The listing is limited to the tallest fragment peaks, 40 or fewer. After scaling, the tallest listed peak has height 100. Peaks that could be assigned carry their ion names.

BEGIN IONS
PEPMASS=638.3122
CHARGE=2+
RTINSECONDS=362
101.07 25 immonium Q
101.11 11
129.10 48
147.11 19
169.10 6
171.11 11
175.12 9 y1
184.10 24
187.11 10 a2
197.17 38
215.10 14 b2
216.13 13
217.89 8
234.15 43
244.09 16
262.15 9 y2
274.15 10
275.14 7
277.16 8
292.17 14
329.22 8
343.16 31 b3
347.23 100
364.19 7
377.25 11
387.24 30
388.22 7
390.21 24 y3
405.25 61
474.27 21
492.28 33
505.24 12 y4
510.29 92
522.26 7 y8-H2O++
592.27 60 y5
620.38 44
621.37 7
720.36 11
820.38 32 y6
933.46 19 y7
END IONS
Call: VDQLK(+100.02)SDQSR
Match confidence: 99%
Mods: succinylation on K5
Molecular formula: C51H86N16O22
Backbone bonds with an ion: 8 of 9
From protein: Keratin, type II cytoskeletal 1 (KRT1, P04264)
Position in protein: 242-251
Protein's organism: Homo sapiens
Measured neutral mass: 1274.610 Da

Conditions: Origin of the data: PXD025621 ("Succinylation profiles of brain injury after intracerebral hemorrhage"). organism=Mus musculus. Recorded for this sample: strain: C57BL/6; material: brain tissue; treatment: sham (saline injection); time: 3 days after surgery; extract: succinyllysine-enriched peptides. Proteins were proteolysed with trypsin. Spectra were recorded on Q Exactive HF using HCD fragmentation.